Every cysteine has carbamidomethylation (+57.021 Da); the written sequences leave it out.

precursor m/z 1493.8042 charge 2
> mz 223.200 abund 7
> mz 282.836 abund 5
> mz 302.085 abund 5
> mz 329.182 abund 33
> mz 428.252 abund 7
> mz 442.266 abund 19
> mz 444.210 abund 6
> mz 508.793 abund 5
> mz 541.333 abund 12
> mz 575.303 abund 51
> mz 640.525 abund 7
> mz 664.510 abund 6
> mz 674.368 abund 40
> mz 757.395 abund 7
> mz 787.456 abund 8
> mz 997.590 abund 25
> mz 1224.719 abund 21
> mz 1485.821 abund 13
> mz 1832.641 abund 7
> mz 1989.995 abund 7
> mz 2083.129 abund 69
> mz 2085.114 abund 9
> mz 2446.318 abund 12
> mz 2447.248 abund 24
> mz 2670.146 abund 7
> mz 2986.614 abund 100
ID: LSQLVTDFPEIKEFDINPLLVLEEGK
Match confidence: 0.90
Modifications: none
Chemical formula: C138H220N30O43
Precursor error: -0.4 ppm
Intensity explained: 78%
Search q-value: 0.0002
Protein match: Acetyl-CoA synthetase (ADP-forming) (NVIE_024650, A0A060HJJ1)
Location: 664-689
Taxon: Nitrososphaera viennensis
Residues whose order the peaks leave open: L1-Q3, T6-F8, P9-D15, I16-N17, P18-L19, L22-K26
Fragment matches:
575.303,y_5
674.368,y_6
787.456,y_7
997.590,y_9
1224.719,y_11
2083.129,y_18
329.182,b_3
442.266,b_4
541.333,b_5
1989.995,b_17
444.210,y_4-H2O
2986.614,p
428.252,internal SQLV

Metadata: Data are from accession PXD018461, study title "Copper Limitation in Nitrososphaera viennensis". The material is from Nitrososphaera viennensis EN76. Experimental condition: strain: EN76; material: cells; treatment: copper limitation (TETA chelator); time: 13 days; extract: TRIzol protein extract. The peptides result from digestion with trypsin. The instrument used was Q Exactive Plus. Where isotope peaks gave a fragment's charge, it was converted to its singly charged m/z.